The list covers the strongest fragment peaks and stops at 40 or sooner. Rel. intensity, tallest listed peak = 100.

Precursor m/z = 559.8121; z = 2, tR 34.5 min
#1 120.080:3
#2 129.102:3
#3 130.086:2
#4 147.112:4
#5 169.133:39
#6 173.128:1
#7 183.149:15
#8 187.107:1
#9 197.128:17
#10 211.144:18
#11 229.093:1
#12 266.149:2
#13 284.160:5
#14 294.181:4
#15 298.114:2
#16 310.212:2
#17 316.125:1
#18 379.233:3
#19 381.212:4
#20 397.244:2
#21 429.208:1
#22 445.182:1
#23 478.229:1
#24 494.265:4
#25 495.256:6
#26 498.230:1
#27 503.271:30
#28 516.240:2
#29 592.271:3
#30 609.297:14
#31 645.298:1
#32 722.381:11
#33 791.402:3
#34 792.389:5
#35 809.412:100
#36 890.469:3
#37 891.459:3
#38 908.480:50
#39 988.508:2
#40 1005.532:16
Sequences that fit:
  LPVSINNSFK	firm
Elemental formula: C51H83N13O15
Monoisotopic mass: 1117.6132 Da
Share of listed intensity explained: 98%
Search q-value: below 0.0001
Protein match: beta-N-acetylhexosaminidase (Fjoh_4819, A5FAE4)
Position in protein: 575-584
Precursor neutral mass: 1117.610 Da
Explained peaks: 120.080 (F immonium), 129.102 (y1-H2O), 130.086 (y1-NH3), 147.112 (y1), 169.133 (int PV-CO), 183.149 (a2), 187.107 (int VS), 197.128 (int PV), 211.144 (b2), 229.093 (int NN), 266.149 (int PVS-H2O), 284.160 (int PVS), 294.181 (y2), 298.114 (int NNS-H2O), 310.212 (b3), 316.125 (int NNS), 379.233 (b4-H2O), 381.212 (y3), 397.244 (b4), 429.208 (int SINN), 478.229 (y4-NH3), 494.265 (y9-H2O 2+), 495.256 (y4), 503.271 (y9 2+), 592.271 (y5-NH3), 609.297 (y5), 722.381 (y6), 791.402 (y7-H2O), 792.389 (y7-NH3), 809.412 (y7), 890.469 (y8-H2O), 891.459 (y8-NH3), 908.480 (y8), 988.508 (y9-NH3), 1005.532 (y9)

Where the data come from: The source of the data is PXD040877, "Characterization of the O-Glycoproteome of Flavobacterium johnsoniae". The sample is from Flavobacterium johnsoniae UW101. Experimental condition: strain: UW101; extract: SDS-PAGE gel bands, trypsin digest. The proteins underwent trypsin digestion. The instrument used was Orbitrap Fusion Lumos.